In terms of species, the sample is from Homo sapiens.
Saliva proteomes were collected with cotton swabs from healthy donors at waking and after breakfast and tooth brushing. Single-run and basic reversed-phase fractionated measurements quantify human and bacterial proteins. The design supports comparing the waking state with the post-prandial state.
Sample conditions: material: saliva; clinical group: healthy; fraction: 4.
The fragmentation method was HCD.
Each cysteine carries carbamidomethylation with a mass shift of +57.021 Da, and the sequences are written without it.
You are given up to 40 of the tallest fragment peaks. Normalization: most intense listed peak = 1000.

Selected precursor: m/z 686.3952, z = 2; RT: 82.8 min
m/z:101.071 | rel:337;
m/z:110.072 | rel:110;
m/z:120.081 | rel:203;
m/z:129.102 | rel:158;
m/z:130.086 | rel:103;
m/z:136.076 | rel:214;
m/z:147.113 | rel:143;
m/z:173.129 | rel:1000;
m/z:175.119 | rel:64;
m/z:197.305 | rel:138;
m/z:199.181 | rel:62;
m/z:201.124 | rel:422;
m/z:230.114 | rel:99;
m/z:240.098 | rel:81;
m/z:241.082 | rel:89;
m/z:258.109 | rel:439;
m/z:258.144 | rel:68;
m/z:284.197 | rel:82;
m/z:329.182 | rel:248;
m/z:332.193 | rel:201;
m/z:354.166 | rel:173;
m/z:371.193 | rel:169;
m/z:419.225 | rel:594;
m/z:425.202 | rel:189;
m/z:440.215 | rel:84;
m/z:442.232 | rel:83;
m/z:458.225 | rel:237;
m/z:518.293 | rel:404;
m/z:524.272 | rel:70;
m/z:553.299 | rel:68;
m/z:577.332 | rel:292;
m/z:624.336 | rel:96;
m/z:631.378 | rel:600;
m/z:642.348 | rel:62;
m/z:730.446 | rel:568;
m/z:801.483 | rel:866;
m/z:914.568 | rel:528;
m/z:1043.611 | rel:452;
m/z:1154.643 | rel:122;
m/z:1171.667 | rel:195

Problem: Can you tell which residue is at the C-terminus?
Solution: The residue is lysine (K).

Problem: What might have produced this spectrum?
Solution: SIQELAVLVSGQK 99%

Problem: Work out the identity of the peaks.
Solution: {"147.113": "y(1)", "332.193": "y(3)", "419.225": "y(4)", "518.293": "y(5)", "631.378": "y(6)", "730.446": "y(7)", "801.483": "y(8)", "914.568": "y(9)", "1043.611": "y(10)", "1171.667": "y(11)", "201.124": "b(2)", "329.182": "b(3)", "458.225": "b(4)", "642.348": "b(6)", "129.102": "y(1)-H2O", "130.086": "y(1)-NH3", "258.144": "y(2)-NH3", "1154.643": "y(11)-NH3", "577.332": "y(11)-H2O²⁺", "440.215": "b(4)-H2O", "553.299": "b(5)-H2O", "624.336": "b(6)-H2O", "173.129": "a(2)", "230.114": "internal-QE-CO", "240.098": "internal-QE-H2O", "258.109": "internal-QE", "284.197": "internal-LAV", "371.193": "internal-IQE", "442.232": "internal-QELA", "101.071": "Imm-Q"}

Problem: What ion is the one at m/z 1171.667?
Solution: Identity of m/z 1171.667: y(11) - the last 11 residues (QELAVLVSGQK), charge 1+.